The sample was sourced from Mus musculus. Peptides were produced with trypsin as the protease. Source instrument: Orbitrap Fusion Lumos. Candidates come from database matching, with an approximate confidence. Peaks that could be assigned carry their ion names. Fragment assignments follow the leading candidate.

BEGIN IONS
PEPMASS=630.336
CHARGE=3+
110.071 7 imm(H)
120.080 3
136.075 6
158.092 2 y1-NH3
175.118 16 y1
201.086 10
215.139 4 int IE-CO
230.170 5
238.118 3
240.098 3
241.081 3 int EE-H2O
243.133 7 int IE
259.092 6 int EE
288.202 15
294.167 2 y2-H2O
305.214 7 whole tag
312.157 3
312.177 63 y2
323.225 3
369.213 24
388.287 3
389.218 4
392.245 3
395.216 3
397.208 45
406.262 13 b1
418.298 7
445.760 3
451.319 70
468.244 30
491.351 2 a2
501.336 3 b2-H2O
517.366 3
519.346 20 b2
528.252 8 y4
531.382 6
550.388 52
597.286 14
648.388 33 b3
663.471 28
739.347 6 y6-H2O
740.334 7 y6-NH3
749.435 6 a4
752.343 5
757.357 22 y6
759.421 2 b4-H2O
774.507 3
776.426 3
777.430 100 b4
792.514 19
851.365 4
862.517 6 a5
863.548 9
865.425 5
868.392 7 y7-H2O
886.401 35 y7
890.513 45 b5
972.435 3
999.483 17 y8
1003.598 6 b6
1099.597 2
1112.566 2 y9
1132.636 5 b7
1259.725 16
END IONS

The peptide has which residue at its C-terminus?
R, that is, arginine.

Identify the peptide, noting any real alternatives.
[+304.2071]-TIEELLEQTTDHR, probability 99%

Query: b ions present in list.
b1, b2, b3, b4, b5, b6 and b7.

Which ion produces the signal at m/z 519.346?
The peak at m/z 519.346 is the ion b2, which here means the first 2 residues (TI), charge 1+.

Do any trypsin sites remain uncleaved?
Missed cleavages: none.

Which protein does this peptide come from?
Interferon-induced very large GTPase 1 (Gvin1, Q80SU7), residues 323 to 335.